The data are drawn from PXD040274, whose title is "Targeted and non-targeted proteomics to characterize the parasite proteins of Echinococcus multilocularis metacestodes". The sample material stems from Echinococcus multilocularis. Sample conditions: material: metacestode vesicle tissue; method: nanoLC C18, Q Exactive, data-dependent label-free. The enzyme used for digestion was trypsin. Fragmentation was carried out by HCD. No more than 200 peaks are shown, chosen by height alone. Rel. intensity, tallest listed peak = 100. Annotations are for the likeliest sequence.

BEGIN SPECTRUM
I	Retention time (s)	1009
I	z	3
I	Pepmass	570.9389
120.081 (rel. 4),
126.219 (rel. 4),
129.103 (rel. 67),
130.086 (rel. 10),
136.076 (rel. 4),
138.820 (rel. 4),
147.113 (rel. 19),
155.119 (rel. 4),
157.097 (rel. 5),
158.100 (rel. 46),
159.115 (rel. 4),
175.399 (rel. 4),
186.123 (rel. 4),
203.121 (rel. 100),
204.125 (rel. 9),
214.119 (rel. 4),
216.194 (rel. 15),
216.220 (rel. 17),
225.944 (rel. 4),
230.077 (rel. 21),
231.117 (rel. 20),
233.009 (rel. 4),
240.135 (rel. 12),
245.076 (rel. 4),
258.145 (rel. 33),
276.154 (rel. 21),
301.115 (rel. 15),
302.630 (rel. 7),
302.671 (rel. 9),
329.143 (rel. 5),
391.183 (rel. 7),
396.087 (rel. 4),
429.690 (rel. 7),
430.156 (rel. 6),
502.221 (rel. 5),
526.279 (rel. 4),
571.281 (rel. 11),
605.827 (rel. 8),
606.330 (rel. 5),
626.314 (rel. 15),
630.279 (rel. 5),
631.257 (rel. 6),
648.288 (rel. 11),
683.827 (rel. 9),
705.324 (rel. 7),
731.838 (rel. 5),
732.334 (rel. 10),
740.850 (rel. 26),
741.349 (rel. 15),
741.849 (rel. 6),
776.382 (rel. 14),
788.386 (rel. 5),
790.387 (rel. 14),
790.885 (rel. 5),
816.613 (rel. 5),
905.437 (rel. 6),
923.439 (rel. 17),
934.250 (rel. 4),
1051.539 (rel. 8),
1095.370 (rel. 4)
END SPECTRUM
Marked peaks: {"147.113": "y1", "276.154": "y2", "391.183": "y3", "648.288": "y5", "776.382": "y6", "923.439": "y7", "1051.539": "y8", "526.279": "y8²⁺", "626.314": "y10²⁺", "683.827": "y11²⁺", "740.850": "y12²⁺", "790.387": "y13²⁺", "231.117": "b2", "129.103": "y1-H2O", "130.086": "y1-NH3", "258.145": "y2-H2O", "502.221": "y4-H2O", "630.279": "y5-H2O", "631.257": "y5-NH3", "905.437": "y7-H2O", "731.838": "y12-H2O²⁺", "732.334": "y12-NH3²⁺", "203.121": "a2", "186.123": "VN-CO internal", "214.119": "VN internal", "230.077": "ND internal", "245.076": "ED internal", "301.115": "NDA internal", "430.156": "NDAE internal", "120.081": "imm(F)", "204.125": "a2 isotope", "741.349": "y12²⁺ isotope", "741.849": "y12²⁺ 2nd isotope", "790.885": "y13²⁺ isotope"}
First choice: MVNDAEKFKQEDEK, probability 99%
Formula: C72H115N19O27S | Explained intensity: 72% | Cleavages seen: 11 of 13 | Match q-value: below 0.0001 | Stretches of unproven order: A5-E6, Q10-E11